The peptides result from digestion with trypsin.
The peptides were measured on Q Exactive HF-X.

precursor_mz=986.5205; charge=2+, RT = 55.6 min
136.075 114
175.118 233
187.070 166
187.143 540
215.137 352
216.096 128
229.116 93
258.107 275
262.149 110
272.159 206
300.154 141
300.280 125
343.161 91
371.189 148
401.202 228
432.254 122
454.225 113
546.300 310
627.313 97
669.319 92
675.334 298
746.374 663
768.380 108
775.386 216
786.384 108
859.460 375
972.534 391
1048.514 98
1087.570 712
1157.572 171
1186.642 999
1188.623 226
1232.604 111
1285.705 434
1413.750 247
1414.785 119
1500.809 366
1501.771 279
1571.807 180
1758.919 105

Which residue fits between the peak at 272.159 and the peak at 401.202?
With a residue mass of 129.043, glutamate (E) matches the gap of 129.043.

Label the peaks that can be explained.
{"175.118": "y1", "187.070": "GE internal", "187.143": "a2", "215.137": "b2", "216.096": "SQ internal", "229.116": "DL internal", "258.107": "GEA internal", "262.149": "y2", "272.159": "b3", "300.154": "LGE internal", "371.189": "LGEA internal", "401.202": "b4", "432.254": "y4", "454.225": "b5-H2O", "546.300": "y5", "669.319": "b7-H2O", "675.334": "y6", "746.374": "y7", "768.380": "b8-H2O", "859.460": "y8", "972.534": "y9", "1087.570": "y10", "1186.642": "y11", "1285.705": "y12", "1413.750": "y13", "1500.809": "y14"}

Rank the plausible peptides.
TLGEASQVVDLLAENGLSR (near certain)

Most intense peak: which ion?
It is y11 at m/z 1186.642: the last 11 residues (VDLLAENGLSR), charge 1+.

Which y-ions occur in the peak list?
y1, y2, y4, y5, y6, y7, y8, y9, y10, y11, y12, y13 and y14.

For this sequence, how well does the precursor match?
The m/z calculates to 986.5209, so the error is -0.4 ppm.

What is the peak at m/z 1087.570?
At m/z 1087.570: y10, corresponding to the last 10 residues (DLLAENGLSR), charge 1+.